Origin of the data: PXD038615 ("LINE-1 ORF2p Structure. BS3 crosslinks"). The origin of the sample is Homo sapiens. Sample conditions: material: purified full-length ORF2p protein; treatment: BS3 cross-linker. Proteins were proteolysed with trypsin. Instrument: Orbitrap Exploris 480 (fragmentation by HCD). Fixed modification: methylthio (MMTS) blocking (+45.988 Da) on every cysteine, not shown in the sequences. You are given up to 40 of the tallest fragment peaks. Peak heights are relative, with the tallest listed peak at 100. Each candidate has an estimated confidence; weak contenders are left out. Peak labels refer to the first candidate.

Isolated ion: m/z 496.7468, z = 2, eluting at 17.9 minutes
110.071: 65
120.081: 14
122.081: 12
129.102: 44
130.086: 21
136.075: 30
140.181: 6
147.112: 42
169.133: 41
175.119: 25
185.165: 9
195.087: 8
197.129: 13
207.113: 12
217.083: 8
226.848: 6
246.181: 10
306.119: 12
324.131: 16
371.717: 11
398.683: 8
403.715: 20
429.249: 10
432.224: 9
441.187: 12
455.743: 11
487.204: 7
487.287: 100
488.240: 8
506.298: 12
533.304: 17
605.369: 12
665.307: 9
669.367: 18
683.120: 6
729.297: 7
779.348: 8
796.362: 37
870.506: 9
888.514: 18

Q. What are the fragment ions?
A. y1 at 147.112, y2 at 246.181, y4 at 506.298, y5 at 669.367, y6²⁺ at 403.715, y7²⁺ at 432.224, b3 at 324.131, y1-H2O at 129.102, y1-NH3 at 130.086, y5-CH4SO at 605.369, y6-CH4SO²⁺ at 371.717, b3-H2O at 306.119, b6-H2O at 729.297, precursor-NH3²⁺ at 488.240, immonium H at 110.071, immonium Y at 136.075

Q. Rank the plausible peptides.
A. EGHYIM(ox)VK
Est. probability: 0.99

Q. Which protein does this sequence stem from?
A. LINE-1 retrotransposable element ORF2 protein (O00370), residues 94 to 101.